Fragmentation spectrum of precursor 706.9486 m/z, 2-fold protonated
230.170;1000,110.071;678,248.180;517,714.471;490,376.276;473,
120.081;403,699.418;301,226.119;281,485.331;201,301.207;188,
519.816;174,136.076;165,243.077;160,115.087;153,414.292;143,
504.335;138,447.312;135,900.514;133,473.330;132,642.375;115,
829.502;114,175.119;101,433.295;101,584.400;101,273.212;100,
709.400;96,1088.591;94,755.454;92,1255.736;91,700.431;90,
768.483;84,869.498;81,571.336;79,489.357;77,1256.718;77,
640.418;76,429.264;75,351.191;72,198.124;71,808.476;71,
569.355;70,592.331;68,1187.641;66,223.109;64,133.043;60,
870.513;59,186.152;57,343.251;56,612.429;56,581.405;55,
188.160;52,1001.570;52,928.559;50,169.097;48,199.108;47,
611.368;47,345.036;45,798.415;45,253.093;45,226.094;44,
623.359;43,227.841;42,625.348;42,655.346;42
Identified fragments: 376.276 (y1+ +K[TMT6plex]) | 433.295 (y2+ +G) | 504.335 (y3+ +A) | 714.471 (y5+ +PI) | 829.502 (y6+ +D) | 928.559 (y7+ +V) | 301.207 (b1+ +[TMT6plex]-A) | 414.292 (b2+ +I) | 485.331 (b3+ +A) | 584.400 (b4+ +V) | 699.418 (b5+ +D) | 273.212 (a1+) | 230.170 (cleaved tag)
Sequences that fit: {"[TMT6plex]-AIAVDPIAGK[TMT6plex]": 0.99}
Modifications: a TMT 6/10/11-plex tag on the N-terminus and a TMT 6/10/11-plex tag on K10 | Share of listed intensity explained: 38% | Bond coverage: 8 of 9 | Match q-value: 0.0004 | Organism: Homo sapiens | Residues the ladder does not order: P6-I7

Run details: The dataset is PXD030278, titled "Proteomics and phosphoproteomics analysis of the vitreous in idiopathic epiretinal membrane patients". The biological material was derived from Homo sapiens. The sample: material: vitreous humor. The protease used was trypsin. The spectra come from Orbitrap Exploris 480, and fragmentation was by HCD.